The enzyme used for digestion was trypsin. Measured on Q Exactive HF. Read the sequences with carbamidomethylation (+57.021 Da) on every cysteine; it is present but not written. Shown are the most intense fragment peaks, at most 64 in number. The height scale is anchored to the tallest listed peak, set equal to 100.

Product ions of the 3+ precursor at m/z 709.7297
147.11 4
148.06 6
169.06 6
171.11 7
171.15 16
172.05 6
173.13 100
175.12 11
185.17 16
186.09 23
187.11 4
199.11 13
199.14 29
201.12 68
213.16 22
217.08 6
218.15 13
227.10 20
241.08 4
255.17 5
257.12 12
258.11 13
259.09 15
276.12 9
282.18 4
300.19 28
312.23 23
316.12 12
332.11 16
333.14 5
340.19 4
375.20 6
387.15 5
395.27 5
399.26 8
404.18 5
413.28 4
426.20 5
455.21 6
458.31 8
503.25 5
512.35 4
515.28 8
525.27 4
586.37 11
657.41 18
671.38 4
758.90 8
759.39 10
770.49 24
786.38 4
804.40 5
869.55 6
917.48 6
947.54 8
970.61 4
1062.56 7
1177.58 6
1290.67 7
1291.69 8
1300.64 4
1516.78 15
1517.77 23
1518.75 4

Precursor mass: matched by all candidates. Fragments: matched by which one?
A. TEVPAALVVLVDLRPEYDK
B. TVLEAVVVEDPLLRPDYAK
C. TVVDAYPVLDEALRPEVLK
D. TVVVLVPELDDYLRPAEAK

D = TVVVLVPELDDYLRPAEAK. A count of matched b and y ions gives 1 for A, 4 for B, 3 for C and 14 for D.

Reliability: 0.99
Labelled peaks: y1 at 147.11 | a2 at 173.13 | b2 at 201.12 | y2 at 218.15 | b3-H2O at 282.18 | b3 at 300.19 | int(VVL) at 312.23 | int(PEL) at 340.19 | b4 at 399.26 | int(PELD) at 455.21 | b5 at 512.35 | y5 at 515.28 | y6 at 671.38 | y13^2 at 758.90 | y13^2 13C at 759.39 | y8 at 947.54 | y9 at 1062.56 | y10 at 1177.58 | y11 at 1290.67 | y13 at 1516.78 | y13 13C at 1517.77
Probable co-eluting peptide: TVGDAVNFIVAGQE, 2+, precursor 710.36. Ions: y1 at 148.06 | y2 at 276.12 | y3 at 333.14 | y4 at 404.18 | y5 at 503.25 | b9 at 917.48